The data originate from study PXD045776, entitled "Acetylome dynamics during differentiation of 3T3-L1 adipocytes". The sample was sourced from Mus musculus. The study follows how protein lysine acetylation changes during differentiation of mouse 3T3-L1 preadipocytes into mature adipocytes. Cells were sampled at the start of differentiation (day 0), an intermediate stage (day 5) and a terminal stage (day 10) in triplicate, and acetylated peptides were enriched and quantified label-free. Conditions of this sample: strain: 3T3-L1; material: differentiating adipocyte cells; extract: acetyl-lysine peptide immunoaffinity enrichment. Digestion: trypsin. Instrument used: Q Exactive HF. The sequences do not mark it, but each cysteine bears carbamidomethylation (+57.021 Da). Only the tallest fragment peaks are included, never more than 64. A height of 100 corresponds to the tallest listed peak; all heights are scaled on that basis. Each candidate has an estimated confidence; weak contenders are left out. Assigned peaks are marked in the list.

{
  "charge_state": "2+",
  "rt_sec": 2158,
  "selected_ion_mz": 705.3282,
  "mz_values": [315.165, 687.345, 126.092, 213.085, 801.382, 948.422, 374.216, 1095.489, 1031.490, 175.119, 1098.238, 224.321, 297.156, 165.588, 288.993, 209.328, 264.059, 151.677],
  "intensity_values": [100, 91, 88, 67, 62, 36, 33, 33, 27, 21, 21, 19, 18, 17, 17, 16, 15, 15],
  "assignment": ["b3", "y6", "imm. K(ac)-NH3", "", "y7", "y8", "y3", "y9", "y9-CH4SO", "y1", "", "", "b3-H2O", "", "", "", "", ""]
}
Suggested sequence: SGK[+42.0106]FM[+15.9949]NPTDQAR
Confidence in the match: fairly high, 95%
Calculated monoisotopic mass: 1408.6405 Da
Mass error: +0.9 ppm
Explained intensity: 73%
Backbone bonds with an ion: 6 of 11
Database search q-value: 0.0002
Protein: WW domain-binding protein 11 (Wbp11, Q923D5)
Residues: 11-22
Taxon: Mus musculus
Precursor neutral mass: 1408.642 Da
Residues whose order the peaks leave open: S1-K3, P7-D9, Q10-A11